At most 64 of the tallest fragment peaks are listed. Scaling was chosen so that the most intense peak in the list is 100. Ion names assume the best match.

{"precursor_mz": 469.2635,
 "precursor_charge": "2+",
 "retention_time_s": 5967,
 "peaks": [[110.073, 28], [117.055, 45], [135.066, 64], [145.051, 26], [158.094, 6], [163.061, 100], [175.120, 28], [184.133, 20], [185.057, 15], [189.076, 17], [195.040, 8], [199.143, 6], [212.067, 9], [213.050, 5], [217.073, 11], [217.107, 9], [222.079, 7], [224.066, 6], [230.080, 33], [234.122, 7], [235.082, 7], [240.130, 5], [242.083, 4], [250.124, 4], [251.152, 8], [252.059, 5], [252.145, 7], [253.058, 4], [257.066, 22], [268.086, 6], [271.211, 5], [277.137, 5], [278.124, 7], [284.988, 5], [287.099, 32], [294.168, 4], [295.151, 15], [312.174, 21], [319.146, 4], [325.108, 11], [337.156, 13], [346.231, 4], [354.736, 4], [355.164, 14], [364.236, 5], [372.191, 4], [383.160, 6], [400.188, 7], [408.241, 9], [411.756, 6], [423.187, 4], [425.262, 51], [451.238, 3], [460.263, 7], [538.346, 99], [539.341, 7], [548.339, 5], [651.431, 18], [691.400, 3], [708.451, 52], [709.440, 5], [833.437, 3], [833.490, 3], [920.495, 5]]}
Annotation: -
Leading candidate: no peptide assigned
Measured neutral mass: 936.512 Da

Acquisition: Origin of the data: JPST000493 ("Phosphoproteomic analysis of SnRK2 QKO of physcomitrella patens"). Sample conditions: organism: Physcomitrella patens. The proteins were cleaved with trypsin. MS used: TripleTOF 5600.